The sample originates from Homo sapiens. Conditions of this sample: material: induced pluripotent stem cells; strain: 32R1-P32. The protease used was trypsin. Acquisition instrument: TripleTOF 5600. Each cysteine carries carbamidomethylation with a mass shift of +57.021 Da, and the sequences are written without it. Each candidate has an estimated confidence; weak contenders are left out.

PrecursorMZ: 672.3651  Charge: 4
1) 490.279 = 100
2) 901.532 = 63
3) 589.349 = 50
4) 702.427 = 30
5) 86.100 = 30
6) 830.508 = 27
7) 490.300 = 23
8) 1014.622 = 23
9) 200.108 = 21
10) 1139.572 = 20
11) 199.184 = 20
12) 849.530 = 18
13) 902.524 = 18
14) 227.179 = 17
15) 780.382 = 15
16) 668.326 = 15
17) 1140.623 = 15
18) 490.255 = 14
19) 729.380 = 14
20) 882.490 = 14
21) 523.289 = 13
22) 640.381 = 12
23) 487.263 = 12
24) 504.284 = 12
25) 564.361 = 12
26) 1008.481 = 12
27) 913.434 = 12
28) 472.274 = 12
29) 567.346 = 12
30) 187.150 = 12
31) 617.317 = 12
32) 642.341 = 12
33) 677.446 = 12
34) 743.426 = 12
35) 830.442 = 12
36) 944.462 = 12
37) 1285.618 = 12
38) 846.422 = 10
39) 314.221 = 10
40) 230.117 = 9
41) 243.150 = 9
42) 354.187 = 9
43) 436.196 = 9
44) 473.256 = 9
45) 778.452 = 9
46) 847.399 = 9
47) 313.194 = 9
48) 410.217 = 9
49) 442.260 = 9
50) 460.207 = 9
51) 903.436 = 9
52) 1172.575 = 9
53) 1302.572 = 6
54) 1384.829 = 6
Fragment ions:
y(4)	490.279
y(5) +V	589.349
y(6) +L	702.427
y(7) +Q	830.508
y(8) +A	901.532
y(9) +L	1014.622
y(10)^2+ +I	564.361
y(12) +QE	1384.829
b(2) +LL	227.179
b(6)	617.317
b(12)	1139.572
y(4)-17	473.256
b(11)-18	1008.481
a(2)	199.184
int. PPASGL	523.289
Best match: LLSTDSPPASGLYQEILAQLVPFAR (fairly high)
Modifications: none
Chemical formula: C123H196N30O37
Precursor mass error: -2.4 ppm
Backbone bonds with an ion: 11 of 24
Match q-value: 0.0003
Organism: Homo sapiens
Observed mass: 2685.431 Da
Order taken from the database: S3-S6, P7-L12, Q14-E15, P22-R25